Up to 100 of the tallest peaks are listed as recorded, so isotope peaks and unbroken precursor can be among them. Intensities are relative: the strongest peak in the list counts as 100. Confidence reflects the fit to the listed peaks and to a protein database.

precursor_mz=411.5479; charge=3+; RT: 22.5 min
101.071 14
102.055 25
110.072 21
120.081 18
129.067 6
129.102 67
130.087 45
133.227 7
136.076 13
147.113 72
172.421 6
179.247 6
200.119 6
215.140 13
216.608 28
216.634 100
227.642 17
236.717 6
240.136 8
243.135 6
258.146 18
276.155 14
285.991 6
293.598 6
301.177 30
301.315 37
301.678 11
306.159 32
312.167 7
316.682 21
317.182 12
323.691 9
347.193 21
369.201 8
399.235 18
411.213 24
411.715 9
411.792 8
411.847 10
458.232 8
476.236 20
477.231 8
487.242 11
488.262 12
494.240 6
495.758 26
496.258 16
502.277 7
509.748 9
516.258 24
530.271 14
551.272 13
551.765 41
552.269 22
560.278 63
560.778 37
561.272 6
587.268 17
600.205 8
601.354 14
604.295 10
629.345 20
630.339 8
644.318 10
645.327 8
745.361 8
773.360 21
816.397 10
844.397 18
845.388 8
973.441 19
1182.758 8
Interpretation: IERMVQEAEK
Posterior probability: 99%
Other possibilities: none found
Modifications: none
Monoisotopic mass: 1231.6231 Da
Mass error: -1.0 ppm
Share of listed intensity explained: 51%
Neutral mass: 1231.622 Da
Cleavage: one end was not made by the enzyme
Peak labels: y1 147.113, y2 276.155, y3 347.193, y4 476.236, y5 604.295, y8^2 495.758, y9^2 560.278, b2 243.135, b3 399.235, b3^2 200.119, b4 530.271, b5 629.345, y1-18 129.102, y1-17 130.087, y2-18 258.146, y5-17 587.268, y7-18 816.397, y8-17^2 487.242, y9-18^2 551.272, y9-17^2 551.765, a2 215.140, a5 601.354, internal-ERMV 516.258, immonium Q 101.071, immonium E 102.055, y8^2+i 496.258, y9-17^2+i 552.269, y9^2+i 560.778

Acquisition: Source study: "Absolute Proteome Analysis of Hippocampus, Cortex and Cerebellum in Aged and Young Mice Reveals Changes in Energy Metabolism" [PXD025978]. Sample species: Mus musculus. Conditions of this sample: strain: C57BL/10J; extract: SDS lysate, MED FASP LysC and trypsin digest. The digestion used trypsin. Fragmentation: HCD; instrument: Q Exactive HF.